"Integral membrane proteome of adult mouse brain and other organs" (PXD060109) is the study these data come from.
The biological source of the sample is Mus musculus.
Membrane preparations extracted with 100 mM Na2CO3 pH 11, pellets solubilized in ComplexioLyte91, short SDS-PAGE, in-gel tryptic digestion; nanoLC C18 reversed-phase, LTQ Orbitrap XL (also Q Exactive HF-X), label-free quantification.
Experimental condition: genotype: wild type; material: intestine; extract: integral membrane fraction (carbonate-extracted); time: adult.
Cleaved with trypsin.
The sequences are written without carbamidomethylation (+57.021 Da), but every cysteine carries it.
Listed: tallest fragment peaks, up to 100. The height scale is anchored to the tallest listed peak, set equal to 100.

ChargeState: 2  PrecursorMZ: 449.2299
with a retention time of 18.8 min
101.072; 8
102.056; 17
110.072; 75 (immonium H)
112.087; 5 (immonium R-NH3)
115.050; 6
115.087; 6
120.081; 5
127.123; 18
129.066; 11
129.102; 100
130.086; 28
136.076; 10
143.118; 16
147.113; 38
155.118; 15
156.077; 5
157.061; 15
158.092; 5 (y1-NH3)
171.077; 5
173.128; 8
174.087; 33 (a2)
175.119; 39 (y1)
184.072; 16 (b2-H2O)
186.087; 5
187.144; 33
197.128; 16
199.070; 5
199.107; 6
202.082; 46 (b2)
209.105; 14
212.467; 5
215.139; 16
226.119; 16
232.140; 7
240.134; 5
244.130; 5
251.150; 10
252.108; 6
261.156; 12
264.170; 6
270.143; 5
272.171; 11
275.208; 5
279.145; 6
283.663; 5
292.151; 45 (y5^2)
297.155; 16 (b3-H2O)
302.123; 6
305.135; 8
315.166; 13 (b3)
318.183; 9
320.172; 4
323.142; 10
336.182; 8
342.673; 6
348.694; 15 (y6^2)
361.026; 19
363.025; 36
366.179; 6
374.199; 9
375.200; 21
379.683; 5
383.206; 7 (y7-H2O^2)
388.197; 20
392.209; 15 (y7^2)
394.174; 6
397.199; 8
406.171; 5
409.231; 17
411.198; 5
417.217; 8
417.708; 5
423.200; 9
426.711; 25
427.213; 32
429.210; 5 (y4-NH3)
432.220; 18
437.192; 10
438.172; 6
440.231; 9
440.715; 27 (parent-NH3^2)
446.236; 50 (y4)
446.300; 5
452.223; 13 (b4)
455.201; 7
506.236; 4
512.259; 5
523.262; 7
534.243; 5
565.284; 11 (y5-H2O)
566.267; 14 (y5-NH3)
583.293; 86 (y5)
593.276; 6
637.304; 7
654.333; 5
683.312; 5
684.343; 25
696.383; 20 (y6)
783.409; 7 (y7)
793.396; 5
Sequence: NSIHVGDR
Conf.: 99%
Monoisotopic mass: 896.4464 Da
Matched intensity: 38%
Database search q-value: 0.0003
From protein: LIM domain kinase 1 (Limk1, P53668)
Location: 215-222
Species: Mus musculus
Measured neutral mass: 896.445 Da
Residues the ladder does not order: V5-D7